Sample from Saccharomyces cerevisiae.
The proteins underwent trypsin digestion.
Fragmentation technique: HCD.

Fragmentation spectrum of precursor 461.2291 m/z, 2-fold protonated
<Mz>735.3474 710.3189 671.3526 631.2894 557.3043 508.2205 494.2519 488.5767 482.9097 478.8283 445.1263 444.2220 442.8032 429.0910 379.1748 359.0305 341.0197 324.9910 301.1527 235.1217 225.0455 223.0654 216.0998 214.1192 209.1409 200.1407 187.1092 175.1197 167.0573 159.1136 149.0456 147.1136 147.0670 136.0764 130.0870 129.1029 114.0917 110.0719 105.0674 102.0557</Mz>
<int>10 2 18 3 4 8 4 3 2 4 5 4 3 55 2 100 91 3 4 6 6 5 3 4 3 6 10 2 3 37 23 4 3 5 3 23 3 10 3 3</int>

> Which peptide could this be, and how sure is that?
SVNIEM(+15.99)GR
Estimated confidence: confident, 99%
Other contenders: none found

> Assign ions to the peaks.
- 102.0557: Imm-E
- 159.1136: a2
- 175.1197: y1
- 187.1092: b2
- 301.1527: b3
- 379.1748: y3
- 444.2220: y4-CH4SO
- 508.2205: y4
- 557.3043: y5-CH4SO
- 671.3526: y6-CH4SO
- 735.3474: y6

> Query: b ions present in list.
b2 and b3.

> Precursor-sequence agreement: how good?
A theoretical m/z of 461.2266 puts the error at +5.5 ppm.